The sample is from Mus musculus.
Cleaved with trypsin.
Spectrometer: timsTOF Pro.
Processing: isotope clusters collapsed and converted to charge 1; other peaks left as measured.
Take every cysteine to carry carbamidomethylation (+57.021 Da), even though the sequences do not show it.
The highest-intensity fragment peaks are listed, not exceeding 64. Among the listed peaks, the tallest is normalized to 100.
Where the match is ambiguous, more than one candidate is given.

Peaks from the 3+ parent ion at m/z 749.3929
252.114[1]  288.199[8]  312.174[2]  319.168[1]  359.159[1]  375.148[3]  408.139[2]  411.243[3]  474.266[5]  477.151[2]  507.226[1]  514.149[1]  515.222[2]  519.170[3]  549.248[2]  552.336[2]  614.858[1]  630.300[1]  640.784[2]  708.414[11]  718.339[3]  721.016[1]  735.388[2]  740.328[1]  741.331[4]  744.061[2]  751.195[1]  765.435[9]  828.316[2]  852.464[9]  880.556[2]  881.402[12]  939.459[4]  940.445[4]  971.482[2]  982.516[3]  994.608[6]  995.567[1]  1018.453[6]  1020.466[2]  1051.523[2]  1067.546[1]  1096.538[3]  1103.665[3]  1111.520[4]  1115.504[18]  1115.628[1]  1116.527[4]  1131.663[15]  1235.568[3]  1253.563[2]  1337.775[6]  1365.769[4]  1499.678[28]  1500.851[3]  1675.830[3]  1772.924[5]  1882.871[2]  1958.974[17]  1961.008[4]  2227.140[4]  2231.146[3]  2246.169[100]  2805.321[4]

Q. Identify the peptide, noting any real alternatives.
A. LSTLRPIVNHPHYEDADLR (confident)

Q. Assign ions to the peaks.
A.
  288.20 y2
  408.14 internal YED
  474.27 y4
  549.25 y9-H2O++
  614.86 b11++
  718.34 y6
  880.56 b8
  881.40 y7
  971.48 b17-NH3++
  994.61 b9
  1018.45 y8
  1103.67 a10
  1115.50 y9
  1131.66 b10
  1235.57 y10-NH3
  1337.78 a12
  1365.77 b12
  1675.83 y14
  1772.92 b15
  1958.97 b17
  2246.17 parent